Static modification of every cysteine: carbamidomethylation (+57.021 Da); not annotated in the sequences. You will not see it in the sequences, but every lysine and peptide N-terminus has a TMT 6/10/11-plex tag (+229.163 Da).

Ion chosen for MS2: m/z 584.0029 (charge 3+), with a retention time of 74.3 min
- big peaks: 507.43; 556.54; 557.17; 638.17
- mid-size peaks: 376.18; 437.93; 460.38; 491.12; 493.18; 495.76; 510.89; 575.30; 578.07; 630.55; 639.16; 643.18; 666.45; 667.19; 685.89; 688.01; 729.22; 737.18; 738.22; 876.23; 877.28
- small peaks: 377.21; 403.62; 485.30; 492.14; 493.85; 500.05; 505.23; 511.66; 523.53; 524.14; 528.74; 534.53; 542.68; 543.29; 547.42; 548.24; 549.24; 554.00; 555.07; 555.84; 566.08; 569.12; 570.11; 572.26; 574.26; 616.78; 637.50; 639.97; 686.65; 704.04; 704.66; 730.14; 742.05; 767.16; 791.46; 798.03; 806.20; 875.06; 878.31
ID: IEGTVFHVFDK
Est. probability: 99%
Not ruled out: none close
Chemical formula: C77[13C]8H130N16[15N]2O21
Calculated mass: 1748.9867 Da
Precursor error: +0.1 ppm
Share of listed intensity explained: 64%
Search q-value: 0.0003
Residues the ladder does not order: I1-V5
Fragment ions: {"376.18": "y1+", "377.21": "y1+ isotope", "437.93": "y5++", "491.12": "y2+", "492.14": "y2+ isotope", "507.43": "b7++", "557.17": "b8++", "578.07": "p-H2O+++", "630.55": "b9++ or y9-H2O++", "638.17": "y3+", "639.16": "y3+ isotope", "688.01": "b10++", "729.22": "b5+", "730.14": "b5+ isotope", "737.18": "y4+", "738.22": "y4+ isotope", "876.23": "b6+", "877.28": "b6+ isotope"}

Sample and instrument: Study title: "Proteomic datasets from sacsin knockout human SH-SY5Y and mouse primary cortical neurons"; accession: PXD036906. Species sampled: Mus musculus. The peptides come from proteins digested with trypsin. The fragmentation method was CID. Fragment tolerance: 0.5 m/z.